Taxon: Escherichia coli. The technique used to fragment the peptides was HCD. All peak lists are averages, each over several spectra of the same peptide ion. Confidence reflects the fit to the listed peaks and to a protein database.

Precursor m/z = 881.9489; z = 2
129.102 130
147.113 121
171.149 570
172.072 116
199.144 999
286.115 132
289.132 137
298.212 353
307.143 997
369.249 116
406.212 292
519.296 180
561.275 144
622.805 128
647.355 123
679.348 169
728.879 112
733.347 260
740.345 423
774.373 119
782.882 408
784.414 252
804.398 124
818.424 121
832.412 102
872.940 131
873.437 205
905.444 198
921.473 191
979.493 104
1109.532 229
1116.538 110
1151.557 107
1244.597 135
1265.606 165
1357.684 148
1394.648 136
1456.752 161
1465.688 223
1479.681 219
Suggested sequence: VVVAENTEHHQLVC[Carbamidomethyl]K, 0.99
Molecular formula: C75H123N23O24S
Theoretical neutral mass: 1761.8832 Da
Intensity explained: 81%
From protein: Magnesium-transporting ATPase, P-type 1 (mgtA, P0ABB8)
Peak annotations: y1-H2O (129.102); y1 (147.113); a2 (171.149); b2 (199.144); y2-H2O (289.132); b3 (298.212); y2 (307.143); b4 (369.249); y3 (406.212); y4 (519.296); b11^2 (622.805); y5 (647.355); b12^2 (679.348); b13^2 (728.879); y12^2 (733.347); y13-NH3^2 (774.373); y13^2 (782.882); y6 (784.414); y14^2 (832.412); precursor-H2O^2 (872.940); precursor-NH3^2 (873.437); y7 (921.473); b9 (979.493); b10 (1116.538); y9 (1151.557); b11 (1244.597); y10 (1265.606); b12 (1357.684); y11 (1394.648); b13 (1456.752); y12 (1465.688)